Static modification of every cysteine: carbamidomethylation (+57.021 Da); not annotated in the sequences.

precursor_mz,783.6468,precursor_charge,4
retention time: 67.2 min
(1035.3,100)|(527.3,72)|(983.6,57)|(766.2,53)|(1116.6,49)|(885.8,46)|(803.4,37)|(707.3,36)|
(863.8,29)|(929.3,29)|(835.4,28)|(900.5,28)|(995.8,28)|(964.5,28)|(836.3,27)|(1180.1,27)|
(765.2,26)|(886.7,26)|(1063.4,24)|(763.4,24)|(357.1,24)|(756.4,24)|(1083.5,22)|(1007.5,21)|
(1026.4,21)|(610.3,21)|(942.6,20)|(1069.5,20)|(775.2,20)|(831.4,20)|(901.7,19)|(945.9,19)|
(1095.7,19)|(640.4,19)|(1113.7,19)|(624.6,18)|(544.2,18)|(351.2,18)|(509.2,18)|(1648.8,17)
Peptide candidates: {"ALIDMYAEGVADLDEIVLHYPYIPPGEK": "probable"}
Mods: none | Molecular formula: C145H219N31O44S | Precursor mass error: +0.3 ppm | Matched intensity: 52% | Backbone bonds with an ion: 10 of 27 | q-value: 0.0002 | From protein: Glutathione S-transferase alpha-3 (Gsta3, P04904) | Protein positions: 90-117 | Species: Rattus norvegicus | Stretches of unproven order: A1-L2, I3-M5, A7-G9, V10-L13, D14-E15, I16-Y20, P24-K28
Fragment annotation:
509.2 → y_5-H2O
527.3 → y_5
544.2 → b_5
640.4 → y_6
707.3 → b_6
763.4 → y_13^2+
803.4 → y_7
863.8 → y_23^3+
885.8 → y_15^2+
900.5 → y_8
901.7 → y_8 isotope
964.5 → b_9
983.6 → y_26^3+
1035.3 → y_18^2+ or b_19^2+
1063.4 → b_10 or y_9
1116.6 → b_20^2+

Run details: The sample was obtained from Rattus norvegicus. Conditions of this sample: strain: Brown Norway; material: retina. Peptides were generated by digestion with trypsin. Acquisition instrument: LTQ Orbitrap Velos. Expect fragment mass errors of up to 0.5 m/z.